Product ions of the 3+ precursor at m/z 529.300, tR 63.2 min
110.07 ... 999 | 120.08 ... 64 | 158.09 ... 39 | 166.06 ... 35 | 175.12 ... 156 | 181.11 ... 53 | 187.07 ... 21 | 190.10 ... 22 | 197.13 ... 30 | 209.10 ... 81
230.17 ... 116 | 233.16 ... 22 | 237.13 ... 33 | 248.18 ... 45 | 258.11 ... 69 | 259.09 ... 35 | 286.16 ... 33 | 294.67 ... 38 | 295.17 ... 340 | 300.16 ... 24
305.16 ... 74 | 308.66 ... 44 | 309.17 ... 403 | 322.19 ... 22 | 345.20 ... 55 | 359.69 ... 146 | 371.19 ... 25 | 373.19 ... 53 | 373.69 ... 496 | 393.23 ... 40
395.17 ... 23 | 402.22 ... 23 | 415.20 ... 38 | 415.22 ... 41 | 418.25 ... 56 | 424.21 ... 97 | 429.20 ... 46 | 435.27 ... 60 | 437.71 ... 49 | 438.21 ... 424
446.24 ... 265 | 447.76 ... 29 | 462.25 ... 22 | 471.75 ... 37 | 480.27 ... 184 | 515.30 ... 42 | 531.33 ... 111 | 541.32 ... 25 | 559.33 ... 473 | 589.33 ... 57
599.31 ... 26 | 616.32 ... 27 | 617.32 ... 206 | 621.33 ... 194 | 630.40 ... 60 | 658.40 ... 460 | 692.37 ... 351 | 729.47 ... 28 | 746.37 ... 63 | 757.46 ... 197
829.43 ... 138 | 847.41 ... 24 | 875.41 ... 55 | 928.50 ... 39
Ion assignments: 175.12 (y1+), 322.19 (y2+), 435.27 (y3+), 621.33 (y5+), 692.37 (y6+), 829.43 (y7+), 415.22 (y7++), 928.50 (y8+), 345.20 (b1+), 446.24 (b2+), 559.33 (b3+), 658.40 (b4+), 757.46 (b5+), 447.76 (b6++), 158.09 (y1-NH3+), 305.16 (y2-NH3+), 541.32 (b3-H2O+), 418.25 (a2+), 531.33 (a3+), 630.40 (a4+), 729.47 (a5+), 181.11 (int. HA-CO), 187.07 (int. GE), 209.10 (int. HA), 237.13 (int. VH), 258.11 (int. AGE), 300.16 (int. GEL), 371.19 (int. AGEL), 395.17 (int. HAGE), 110.07 (immonium H), 120.08 (immonium F), 230.17 (cleaved tag)
Candidate peptides:
  [+229.1629]-DTIVVHAGELFR (prob. 0.99)
Molecular formula: C69[13C]4H117N18[15N]O20
Cleavages seen: 10 of 11
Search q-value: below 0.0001
From protein: Titin (TTN, A0A5F5PKC5)
Position in protein: 23441-23452
Order not fixed by the main ion series: G8-E9

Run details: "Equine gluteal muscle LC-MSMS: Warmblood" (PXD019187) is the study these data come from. The origin of the sample is Equus caballus. Sample conditions: strain: Warmblood; material: gluteus medius muscle; mixed groups: myofibrillar myopathy and control horses in one TMT10 set; extract: RIPA buffer protein extract, tryptic peptides. Digestion of the proteins employed trypsin. Mass spectrometer used: Q Exactive HF.